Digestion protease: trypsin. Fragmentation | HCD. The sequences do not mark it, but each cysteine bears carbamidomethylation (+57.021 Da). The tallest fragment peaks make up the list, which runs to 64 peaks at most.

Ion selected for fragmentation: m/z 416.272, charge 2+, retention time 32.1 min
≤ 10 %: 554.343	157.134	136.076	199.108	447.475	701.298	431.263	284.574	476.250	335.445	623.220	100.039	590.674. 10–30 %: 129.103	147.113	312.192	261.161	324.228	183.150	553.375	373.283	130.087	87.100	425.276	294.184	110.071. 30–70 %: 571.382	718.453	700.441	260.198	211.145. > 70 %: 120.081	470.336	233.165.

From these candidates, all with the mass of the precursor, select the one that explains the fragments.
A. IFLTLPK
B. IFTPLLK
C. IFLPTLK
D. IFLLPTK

(B)
In terms of matched b and y ions, the counts are 4 for A, 7 for B, 5 for C and 4 for D.

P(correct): 98%
What each peak is: y1 (147.113), y2 (260.198), y3 (373.283), y4 (470.336), y5 (571.382), y6 (718.453), b2 (261.161), y1-H2O (129.103), y1-NH3 (130.087), y5-H2O (553.375), y6-H2O (700.441), a2 (233.165), internal PL-CO (183.150), internal TP (199.108), internal PL (211.145), internal TPL-H2O (294.184), internal TPL (312.192), internal PLL (324.228), internal TPLL (425.276), immonium F (120.081)